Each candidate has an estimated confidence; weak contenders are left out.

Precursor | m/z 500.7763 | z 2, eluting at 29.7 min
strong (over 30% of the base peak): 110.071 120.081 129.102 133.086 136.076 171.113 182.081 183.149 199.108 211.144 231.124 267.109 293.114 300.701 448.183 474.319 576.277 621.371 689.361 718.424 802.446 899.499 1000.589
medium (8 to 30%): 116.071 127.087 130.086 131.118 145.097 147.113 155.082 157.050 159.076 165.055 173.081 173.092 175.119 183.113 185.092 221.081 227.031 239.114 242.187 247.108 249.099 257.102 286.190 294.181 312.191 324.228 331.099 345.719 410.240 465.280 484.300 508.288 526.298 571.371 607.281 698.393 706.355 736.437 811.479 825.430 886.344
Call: TPLLKHEY
Confidence in the match: near certain
Mods: none | Molecular formula: C47H73N11O13 | Calculated mass: 999.5389 Da | Explained intensity: 42% | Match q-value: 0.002 | From protein: Intraflagellar transport protein 140 homolog (IFT140, Q96RY7) | Neutral mass: 999.538 Da | Order not fixed by the main ion series: none
Fragment annotation:
Imm-H	110.071
Imm-Y	136.076
a2	171.113
y1	182.081
b2	199.108
y2-H2O	293.114
b3-H2O	294.181
b3	312.191
internal-PLL	324.228
b6(2+)	345.719
b7(2+)	410.240
y3	448.183
internal-LKHE	508.288
y4	576.277
y5	689.361
internal-PLLKHE	718.424
y6	802.446
y7	899.499

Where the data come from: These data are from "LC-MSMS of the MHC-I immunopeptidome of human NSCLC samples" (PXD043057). Biological source: Homo sapiens. Recorded for this sample: material: lung tumor tissue; clinical group: non-small cell lung carcinoma; extract: MHC class I immunoprecipitation (W6/32), eluted peptides. Digestion protocol: none (no protease). Mass spectrometer: orbitrap.